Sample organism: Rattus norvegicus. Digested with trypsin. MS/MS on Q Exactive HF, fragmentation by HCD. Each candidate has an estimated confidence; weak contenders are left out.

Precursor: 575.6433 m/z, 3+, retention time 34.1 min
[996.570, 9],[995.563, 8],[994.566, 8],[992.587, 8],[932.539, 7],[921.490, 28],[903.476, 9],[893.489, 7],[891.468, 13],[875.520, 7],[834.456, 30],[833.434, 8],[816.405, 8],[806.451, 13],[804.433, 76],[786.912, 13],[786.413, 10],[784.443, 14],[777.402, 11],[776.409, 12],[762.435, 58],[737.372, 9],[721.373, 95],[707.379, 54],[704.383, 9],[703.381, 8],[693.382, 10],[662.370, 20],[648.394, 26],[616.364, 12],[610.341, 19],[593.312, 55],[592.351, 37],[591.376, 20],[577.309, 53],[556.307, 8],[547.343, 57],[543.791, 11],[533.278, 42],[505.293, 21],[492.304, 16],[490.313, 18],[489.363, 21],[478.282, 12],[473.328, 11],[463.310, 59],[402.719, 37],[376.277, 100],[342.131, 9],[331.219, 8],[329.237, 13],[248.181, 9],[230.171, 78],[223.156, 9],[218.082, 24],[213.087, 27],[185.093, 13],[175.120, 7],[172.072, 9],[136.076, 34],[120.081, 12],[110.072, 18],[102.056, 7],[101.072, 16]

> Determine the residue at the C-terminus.
The residue is lysine (K).

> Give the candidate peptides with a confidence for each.
[TMT6plex]-TFDQLSPDESK[TMT6plex]
Reliability: very strong
Alternatives: none

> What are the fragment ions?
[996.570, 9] [n/a],[995.563, 8] [n/a],[994.566, 8] [n/a],[992.587, 8] [n/a],[932.539, 7] [n/a],[921.490, 28] [b6],[903.476, 9] [b6-H2O],[893.489, 7] [a6],[891.468, 13] [y6],[875.520, 7] [n/a],[834.456, 30] [b5],[833.434, 8] [n/a],[816.405, 8] [n/a],[806.451, 13] [n/a],[804.433, 76] [y5],[786.912, 13] [n/a],[786.413, 10] [n/a],[784.443, 14] [n/a],[777.402, 11] [n/a],[776.409, 12] [n/a],[762.435, 58] [n/a],[737.372, 9] [n/a],[721.373, 95] [b4],[707.379, 54] [y4],[704.383, 9] [n/a],[703.381, 8] [n/a],[693.382, 10] [a4],[662.370, 20] [n/a],[648.394, 26] [n/a],[616.364, 12] [n/a],[610.341, 19] [n/a],[593.312, 55] [b3],[592.351, 37] [y3],[591.376, 20] [n/a],[577.309, 53] [n/a],[556.307, 8] [n/a],[547.343, 57] [n/a],[543.791, 11] [n/a],[533.278, 42] [n/a],[505.293, 21] [n/a],[492.304, 16] [n/a],[490.313, 18] [n/a],[489.363, 21] [n/a],[478.282, 12] [b2],[473.328, 11] [n/a],[463.310, 59] [y2],[402.719, 37] [y5 2+],[376.277, 100] [y1],[342.131, 9] [internal-PDE],[331.219, 8] [b1],[329.237, 13] [n/a],[248.181, 9] [n/a],[230.171, 78] [tag ion],[223.156, 9] [y2-H2O 2+],[218.082, 24] [n/a],[213.087, 27] [internal-PD],[185.093, 13] [internal-SP],[175.120, 7] [n/a],[172.072, 9] [n/a],[136.076, 34] [n/a],[120.081, 12] [imm F],[110.072, 18] [n/a],[102.056, 7] [imm E],[101.072, 16] [imm Q]